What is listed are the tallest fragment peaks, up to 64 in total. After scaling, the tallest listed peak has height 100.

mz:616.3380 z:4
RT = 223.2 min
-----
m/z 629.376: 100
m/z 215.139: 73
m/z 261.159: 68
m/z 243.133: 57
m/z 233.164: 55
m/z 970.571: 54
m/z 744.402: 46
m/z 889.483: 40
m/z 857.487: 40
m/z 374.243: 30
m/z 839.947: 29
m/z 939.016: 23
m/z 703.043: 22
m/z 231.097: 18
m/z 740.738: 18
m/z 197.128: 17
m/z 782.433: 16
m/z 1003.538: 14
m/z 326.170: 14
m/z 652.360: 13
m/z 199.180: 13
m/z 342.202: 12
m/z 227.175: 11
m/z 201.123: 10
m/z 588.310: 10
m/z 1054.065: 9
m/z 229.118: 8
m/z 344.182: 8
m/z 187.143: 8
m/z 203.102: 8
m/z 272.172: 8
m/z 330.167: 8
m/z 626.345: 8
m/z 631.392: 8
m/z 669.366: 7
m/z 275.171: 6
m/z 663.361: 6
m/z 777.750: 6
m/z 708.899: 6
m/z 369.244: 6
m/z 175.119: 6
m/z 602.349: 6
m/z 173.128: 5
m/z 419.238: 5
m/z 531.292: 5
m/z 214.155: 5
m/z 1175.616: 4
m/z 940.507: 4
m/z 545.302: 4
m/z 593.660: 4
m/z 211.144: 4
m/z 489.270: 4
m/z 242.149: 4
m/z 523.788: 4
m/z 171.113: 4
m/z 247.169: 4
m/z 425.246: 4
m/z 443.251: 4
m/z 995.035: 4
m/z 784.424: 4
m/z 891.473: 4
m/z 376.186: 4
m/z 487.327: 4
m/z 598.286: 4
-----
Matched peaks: 275.17 (y3+); 374.24 (y4+); 425.25 (y8++); 531.29 (y10++); 1175.62 (y11+); 588.31 (y11++); 652.36 (y12++); 708.90 (y13++); 782.43 (y14++); 839.95 (y15++); 889.48 (y16++); 939.02 (y17++); 626.35 (y17+++); 1003.54 (y18++); 669.37 (y18+++); 1054.07 (y19++); 703.04 (y19+++); 740.74 (y20+++); 243.13 (b2+); 201.12 (y2-NH3+); 995.04 (y18-NH3++); 215.14 (a2+); 171.11 (int(AV)); 203.10 (int(TE-CO)); 229.12 (int(EV)); 231.10 (int(TE)); 326.17 (int(ELT-H2O)); 330.17 (int(TEV)); 344.18 (int(ELT)); 376.19 (int(DFL)); 443.25 (int(LTEV))
Call: LELTEVVDFLKNPDRFTAVGAK
Chance of being right: 99%
Mods: none | Calculated monoisotopic mass: 2461.3217 Da | Matched intensity: 48% | Cleavages seen: 14 of 21 | Order not fixed by the main ion series: L1-E2, P13-D14, R15-A18, G20-K22
Looks chimeric with: FLLLDPIFPR/2 at m/z 615.87, with 175.12 (y1+); 261.16 (b2+); 272.17 (y2+); 419.24 (y3+); 487.33 (b4+); 629.38 (y5+); 744.40 (y6+); 857.49 (y7+); 970.57 (y8+)

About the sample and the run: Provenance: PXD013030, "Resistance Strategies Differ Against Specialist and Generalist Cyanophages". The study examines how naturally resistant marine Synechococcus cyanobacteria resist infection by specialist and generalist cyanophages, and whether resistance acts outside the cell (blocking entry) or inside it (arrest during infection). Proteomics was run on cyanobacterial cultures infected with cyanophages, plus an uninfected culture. Sample conditions: organism: Synechococcus; treatment: cyanophage infection. Protein cleavage by trypsin. The spectra come from Q Exactive, and fragmentation was by HCD.